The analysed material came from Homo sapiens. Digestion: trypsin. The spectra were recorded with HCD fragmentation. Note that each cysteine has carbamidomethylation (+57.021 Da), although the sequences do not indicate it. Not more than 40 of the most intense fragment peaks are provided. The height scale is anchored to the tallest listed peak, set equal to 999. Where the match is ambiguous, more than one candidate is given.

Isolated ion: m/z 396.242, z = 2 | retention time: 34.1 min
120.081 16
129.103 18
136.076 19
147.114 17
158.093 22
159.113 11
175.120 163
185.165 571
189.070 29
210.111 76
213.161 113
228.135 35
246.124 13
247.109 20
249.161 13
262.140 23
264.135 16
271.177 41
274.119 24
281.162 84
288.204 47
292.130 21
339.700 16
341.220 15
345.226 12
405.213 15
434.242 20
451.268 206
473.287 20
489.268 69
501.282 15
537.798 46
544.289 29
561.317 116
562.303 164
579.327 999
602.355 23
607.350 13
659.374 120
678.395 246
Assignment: LVQYLR (good)
Mods: none
Formula: C37H62N10O9
Calculated monoisotopic mass: 790.4701 Da
Explained intensity: 80%
Cleavages seen: 5 of 5
Measured neutral mass: 790.469 Da
Peak assignments: y4 579.327 | a2 185.165 | y5 678.395 | y3 451.268 | y4-17 562.303 | y1 175.120 | y4-18 561.317 | b2 213.161 | y2 288.204 | y2-17 271.177 | internal-VQ 228.135 | y1-17 158.093 | internal-QY 292.130 | y3-17 434.242 | Imm-Y 136.076 | y5(2+) 339.700 | internal-QY-28 264.135 | internal-QYL 405.213 | b3 341.220